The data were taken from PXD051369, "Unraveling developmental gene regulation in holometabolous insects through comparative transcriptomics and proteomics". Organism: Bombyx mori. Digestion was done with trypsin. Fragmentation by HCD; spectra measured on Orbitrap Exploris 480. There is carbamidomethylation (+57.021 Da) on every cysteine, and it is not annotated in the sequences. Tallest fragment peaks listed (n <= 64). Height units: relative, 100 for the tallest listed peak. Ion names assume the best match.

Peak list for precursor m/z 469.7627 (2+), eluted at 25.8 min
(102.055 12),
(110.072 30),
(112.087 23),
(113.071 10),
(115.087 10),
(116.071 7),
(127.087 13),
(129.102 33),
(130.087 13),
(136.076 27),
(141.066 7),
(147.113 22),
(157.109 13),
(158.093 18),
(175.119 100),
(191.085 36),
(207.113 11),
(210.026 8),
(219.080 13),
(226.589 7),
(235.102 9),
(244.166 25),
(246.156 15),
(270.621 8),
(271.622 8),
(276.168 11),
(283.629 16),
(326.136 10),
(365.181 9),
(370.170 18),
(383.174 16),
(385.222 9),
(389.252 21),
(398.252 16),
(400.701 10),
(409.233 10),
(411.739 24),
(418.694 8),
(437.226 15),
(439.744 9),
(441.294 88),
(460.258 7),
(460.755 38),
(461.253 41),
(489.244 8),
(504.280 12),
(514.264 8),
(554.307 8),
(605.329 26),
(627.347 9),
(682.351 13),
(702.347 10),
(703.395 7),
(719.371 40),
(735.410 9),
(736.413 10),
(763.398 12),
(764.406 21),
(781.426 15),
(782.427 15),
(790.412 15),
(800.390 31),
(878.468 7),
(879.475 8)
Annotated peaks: 102.06 Imm-E, 110.07 Imm-H, 112.09 Imm-R-17, 157.11 y1-18, 158.09 y1-17, 175.12 y1, 385.22 b3, 460.76 parent-18^2+, 461.25 parent-17^2+, 514.26 b4, 554.31 y4, 627.35 b5, 736.41 a6, 764.41 b6, 782.43 y6
Shortlist:
* RLDELHR, 95%
PTMs: none; Elemental formula: C39H67N15O12; Precursor mass error: +1.6 ppm; Order taken from the database: L2-D3
Looks chimeric with: M(ox)ANTDLTR, 2+, precursor 469.22. Ions: 219.08 b2, 276.17 y2, 389.25 y3, 504.28 y4, 605.33 y5, 719.37 y6, 790.41 y7